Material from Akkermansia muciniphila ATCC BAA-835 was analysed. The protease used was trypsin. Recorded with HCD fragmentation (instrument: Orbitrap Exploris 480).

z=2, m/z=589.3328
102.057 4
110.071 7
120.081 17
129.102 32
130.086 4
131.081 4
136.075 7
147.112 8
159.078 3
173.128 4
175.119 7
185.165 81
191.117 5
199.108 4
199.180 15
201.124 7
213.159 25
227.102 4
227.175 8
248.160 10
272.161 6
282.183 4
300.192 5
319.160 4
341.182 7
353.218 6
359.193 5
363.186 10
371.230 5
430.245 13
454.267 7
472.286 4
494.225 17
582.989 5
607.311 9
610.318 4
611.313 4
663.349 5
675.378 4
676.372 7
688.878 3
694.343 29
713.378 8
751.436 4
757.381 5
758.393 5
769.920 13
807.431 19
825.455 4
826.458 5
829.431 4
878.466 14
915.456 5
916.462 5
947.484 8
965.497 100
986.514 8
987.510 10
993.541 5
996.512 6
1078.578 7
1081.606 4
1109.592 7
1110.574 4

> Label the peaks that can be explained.
y(9) at 965.50, a(2) at 185.17, y(1)-H2O at 129.10, y(6) at 694.34, b(2) at 213.16, y(7) at 807.43, y(4) at 494.23, y(8) at 878.47, y(3) at 363.19, y(2) at 248.16, y(5) at 607.31, y(9)-H2O at 947.48, y(1) at 147.11, y(10) at 1078.58, int. IS at 201.12, int. ISA at 272.16, b(4)-H2O at 353.22, int. SALS at 359.19, b(4) at 371.23, b(3) at 300.19, y(1)-NH3 at 130.09, int. SA-CO at 131.08, b(3)-H2O at 282.18, int. IS-CO at 173.13, int. SA at 159.08

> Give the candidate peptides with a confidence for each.
  VISALSIMDTK, 0.90

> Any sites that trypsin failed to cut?
Zero missed sites.

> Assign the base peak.
The peak at m/z 965.497 is y(9): the last 9 residues (SALSIMDTK), charge 1+.

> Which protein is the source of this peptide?
Uncharacterized protein (Amuc_1274, B2URL4), residues 129 to 139.

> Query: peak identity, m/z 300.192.
The peak at m/z 300.192 is b(3): the first 3 residues (VIS), charge 1+.